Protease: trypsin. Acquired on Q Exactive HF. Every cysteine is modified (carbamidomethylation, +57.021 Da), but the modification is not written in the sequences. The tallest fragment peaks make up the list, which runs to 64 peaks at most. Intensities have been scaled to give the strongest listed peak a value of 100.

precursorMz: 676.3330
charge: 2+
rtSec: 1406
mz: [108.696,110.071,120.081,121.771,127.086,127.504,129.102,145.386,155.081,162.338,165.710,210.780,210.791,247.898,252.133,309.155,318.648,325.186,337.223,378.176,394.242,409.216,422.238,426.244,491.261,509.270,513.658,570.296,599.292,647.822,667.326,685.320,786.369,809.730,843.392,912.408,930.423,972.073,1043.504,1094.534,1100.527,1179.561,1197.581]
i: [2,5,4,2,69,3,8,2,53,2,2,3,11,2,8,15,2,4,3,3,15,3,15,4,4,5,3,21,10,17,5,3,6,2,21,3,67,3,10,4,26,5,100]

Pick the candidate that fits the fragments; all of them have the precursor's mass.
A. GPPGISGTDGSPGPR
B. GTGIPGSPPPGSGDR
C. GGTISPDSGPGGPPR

Choice A, GPPGISGTDGSPGPR. Count of matched b and y ions: 16 for A, 3 for B and 2 for C.

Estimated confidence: 0.99
Peaks accounted for:
  426.24 y(4)
  570.30 y(6)
  685.32 y(7)
  786.37 y(8)
  843.39 y(9)
  930.42 y(10)
  1043.50 y(11)
  1100.53 y(12)
  1197.58 y(13)
  599.29 y(13)++
  647.82 y(14)++
  155.08 b(2)
  252.13 b(3)
  309.16 b(4)
  422.24 b(5)
  509.27 b(6)
  409.22 y(4)-NH3
  912.41 y(10)-H2O
  1179.56 y(13)-H2O
  491.26 b(6)-H2O
  127.09 a(2)
  394.24 a(5)
  667.33 p-H2O++